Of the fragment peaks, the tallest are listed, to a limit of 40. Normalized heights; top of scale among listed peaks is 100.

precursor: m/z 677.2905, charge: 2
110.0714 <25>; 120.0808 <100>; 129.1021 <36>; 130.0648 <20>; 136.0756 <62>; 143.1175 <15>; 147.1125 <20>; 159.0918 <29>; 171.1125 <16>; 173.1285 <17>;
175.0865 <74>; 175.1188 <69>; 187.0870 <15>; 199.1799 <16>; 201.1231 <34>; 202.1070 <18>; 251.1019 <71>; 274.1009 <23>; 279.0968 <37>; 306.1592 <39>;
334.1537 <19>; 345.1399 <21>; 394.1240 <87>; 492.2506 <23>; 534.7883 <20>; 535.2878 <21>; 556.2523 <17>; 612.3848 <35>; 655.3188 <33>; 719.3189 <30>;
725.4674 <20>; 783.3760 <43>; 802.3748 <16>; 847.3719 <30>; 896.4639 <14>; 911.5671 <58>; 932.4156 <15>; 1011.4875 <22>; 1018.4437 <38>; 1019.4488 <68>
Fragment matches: y(1) +R at 175.1188 | y(4) +FSM[+15.9949] at 556.2523 | y(5) +Y at 719.3189 | y(6) +Q at 847.3719 | b(2) +N[+0.9840]Y at 279.0968 | b(3) +D at 394.1240 | y(5)-CH4SO at 655.3188 | y(6)-CH4SO at 783.3760 | y(7)-CH4SO at 896.4639 | y(8)-CH4SO at 1011.4875 | a(2) at 251.1019 | immonium F at 120.0808 | immonium Y at 136.0756
Proposed peptide: N[+0.9840]YDIQYFSM[+15.9949]R (prob. 0.98)
Theoretical neutral mass: 1352.5707 Da; Backbone bonds with an ion: 6 of 9; Measured neutral mass: 1352.566 Da; Order taken from the database: N1-Y2, F7-M9

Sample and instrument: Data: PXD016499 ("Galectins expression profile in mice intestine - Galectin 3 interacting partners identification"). Sample source (organism): Mus musculus. Experimental condition: strain: C57BL/6; material: jejunum enterocytes. Proteins were subjected to digestion with trypsin. MS/MS fragmentation: HCD.